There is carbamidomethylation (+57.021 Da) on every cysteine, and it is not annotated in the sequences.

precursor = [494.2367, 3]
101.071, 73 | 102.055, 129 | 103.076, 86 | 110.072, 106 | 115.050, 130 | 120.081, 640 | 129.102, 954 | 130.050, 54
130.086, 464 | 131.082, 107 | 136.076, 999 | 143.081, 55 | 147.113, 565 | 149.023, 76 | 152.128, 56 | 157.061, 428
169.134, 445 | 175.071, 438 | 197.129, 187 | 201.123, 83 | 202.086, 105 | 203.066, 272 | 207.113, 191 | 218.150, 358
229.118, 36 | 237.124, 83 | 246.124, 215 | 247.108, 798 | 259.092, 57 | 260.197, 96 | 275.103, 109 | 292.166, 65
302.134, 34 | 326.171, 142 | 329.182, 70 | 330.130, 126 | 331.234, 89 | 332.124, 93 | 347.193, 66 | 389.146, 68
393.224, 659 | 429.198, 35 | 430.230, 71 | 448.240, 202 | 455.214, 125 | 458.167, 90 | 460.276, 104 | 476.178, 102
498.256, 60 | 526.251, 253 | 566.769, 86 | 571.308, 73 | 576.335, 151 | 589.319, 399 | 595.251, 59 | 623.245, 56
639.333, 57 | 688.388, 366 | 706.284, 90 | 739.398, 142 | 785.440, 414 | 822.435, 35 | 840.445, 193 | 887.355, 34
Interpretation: QYDSFTYKTEAK 99%
Calculated mass: 1479.6882 Da
Source protein: Transmembrane emp24 domain-containing protein 3 (Tmed3, Q78IS1)
Residues whose order the peaks leave open: Q1-F5
Ion assignments: y1 at 147.113, y2 at 218.150, y3 at 347.193, y4 at 448.240, y5 at 576.335, y6 at 739.398, y7 at 840.445, y1-H2O at 129.102, y1-NH3 at 130.086, y2-NH3 at 201.123, y3-H2O at 329.182, y4-H2O at 430.230, y7-H2O at 822.435, b2-NH3 at 275.103, b3-H2O at 389.146, b4-H2O at 476.178, b5-H2O at 623.245, b7-H2O at 887.355, a1 at 101.071, int. TEA at 302.134, E immonium at 102.055, F immonium at 120.081, Y immonium at 136.076
Probably co-isolated: SDPVEEAIK [z=2] - b2 at 203.066, y2 at 260.197, y3 at 331.234, y4 at 460.276, y5 at 589.319, y6 at 688.388, y7 at 785.440

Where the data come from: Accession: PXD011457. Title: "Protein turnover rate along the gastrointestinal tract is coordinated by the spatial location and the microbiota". The biological source of the sample is Mus musculus. The study measures protein turnover and expression of intestinal epithelial cell proteins in mice by in vivo stable isotope labelling over time. Five intestinal segments are compared, and germ-free mice are compared with conventionally raised mice. Experimental condition: fraction: SAX fraction pH 3. The peptides come from proteins digested with trypsin. Tandem mass spectra were obtained by HCD.